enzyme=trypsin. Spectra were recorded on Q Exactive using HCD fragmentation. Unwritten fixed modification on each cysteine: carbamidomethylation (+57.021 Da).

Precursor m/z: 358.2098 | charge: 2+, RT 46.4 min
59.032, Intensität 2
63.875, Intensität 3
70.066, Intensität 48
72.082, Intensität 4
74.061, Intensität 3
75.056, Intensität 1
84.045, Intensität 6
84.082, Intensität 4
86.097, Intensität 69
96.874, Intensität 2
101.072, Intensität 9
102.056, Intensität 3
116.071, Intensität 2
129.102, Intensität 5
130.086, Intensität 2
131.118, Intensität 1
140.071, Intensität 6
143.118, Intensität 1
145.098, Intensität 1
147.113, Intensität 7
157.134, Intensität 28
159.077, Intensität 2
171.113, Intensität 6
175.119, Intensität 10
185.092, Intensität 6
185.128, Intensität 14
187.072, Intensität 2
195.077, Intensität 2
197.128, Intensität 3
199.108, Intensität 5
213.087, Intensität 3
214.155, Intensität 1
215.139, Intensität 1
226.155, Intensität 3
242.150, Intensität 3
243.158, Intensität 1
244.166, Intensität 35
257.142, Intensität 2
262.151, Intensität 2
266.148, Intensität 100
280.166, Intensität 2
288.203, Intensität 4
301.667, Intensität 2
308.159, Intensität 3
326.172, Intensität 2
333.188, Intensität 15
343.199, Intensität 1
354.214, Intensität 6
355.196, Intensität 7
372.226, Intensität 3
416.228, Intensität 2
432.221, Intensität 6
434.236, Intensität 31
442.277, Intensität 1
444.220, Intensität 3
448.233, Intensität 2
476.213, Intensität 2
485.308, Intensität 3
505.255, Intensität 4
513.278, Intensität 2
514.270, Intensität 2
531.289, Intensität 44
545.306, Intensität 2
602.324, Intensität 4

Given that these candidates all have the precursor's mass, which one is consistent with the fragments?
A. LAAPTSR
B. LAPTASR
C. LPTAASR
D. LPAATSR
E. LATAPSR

Selected: B, LAPTASR. Ion types: b and y; matched: 7 for A, 9 for B, 5 for C, 5 for D and 7 for E.

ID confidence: very strong, 99%
Peak annotations: 175.119 is y1; 262.151 is y2; 333.188 is y3; 434.236 is y4; 531.289 is y5; 266.148 is y5++; 602.324 is y6; 301.667 is y6++; 185.128 is b2; 416.228 is y4-H2O; 513.278 is y5-H2O; 257.142 is y5-H2O++; 157.134 is a2; 159.077 is AS internal; 171.113 is PT-CO internal; 199.108 is PT internal; 70.066 is immonium P; 74.061 is immonium T; 86.097 is immonium L/I